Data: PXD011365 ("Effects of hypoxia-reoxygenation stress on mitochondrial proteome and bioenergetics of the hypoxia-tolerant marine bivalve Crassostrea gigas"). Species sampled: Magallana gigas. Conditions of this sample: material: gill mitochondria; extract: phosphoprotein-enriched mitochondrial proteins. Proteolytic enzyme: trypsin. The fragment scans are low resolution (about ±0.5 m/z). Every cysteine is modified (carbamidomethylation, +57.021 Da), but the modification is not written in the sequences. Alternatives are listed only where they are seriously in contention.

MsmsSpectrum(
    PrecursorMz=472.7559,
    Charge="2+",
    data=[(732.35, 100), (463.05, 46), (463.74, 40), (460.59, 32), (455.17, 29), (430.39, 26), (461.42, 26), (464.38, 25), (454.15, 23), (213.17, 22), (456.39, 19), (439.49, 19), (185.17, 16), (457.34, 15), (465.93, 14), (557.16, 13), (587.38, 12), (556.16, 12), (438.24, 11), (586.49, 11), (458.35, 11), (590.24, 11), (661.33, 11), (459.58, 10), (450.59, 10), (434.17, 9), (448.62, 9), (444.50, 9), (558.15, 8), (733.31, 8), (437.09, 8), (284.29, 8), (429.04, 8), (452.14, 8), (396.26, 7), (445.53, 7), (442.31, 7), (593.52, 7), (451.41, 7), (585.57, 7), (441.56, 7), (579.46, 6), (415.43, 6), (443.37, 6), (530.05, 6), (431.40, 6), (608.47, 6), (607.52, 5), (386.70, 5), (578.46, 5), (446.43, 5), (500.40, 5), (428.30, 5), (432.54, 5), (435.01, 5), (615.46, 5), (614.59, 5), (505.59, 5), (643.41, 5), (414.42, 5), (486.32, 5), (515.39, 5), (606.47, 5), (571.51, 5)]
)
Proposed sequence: IVAAEGEQK
Assignment confidence: tentative
Competing matches: VIAAEGEQK [tentative]
Neutral mass: 943.497 Da
Annotated peaks for the leading candidate: 185.17: a2, 213.17: b2, 284.29: b3, 463.74: prec-18^2+, 590.24: y5, 643.41: y6-18, 661.33: y6, 732.35: y7, 733.31: y7 isotope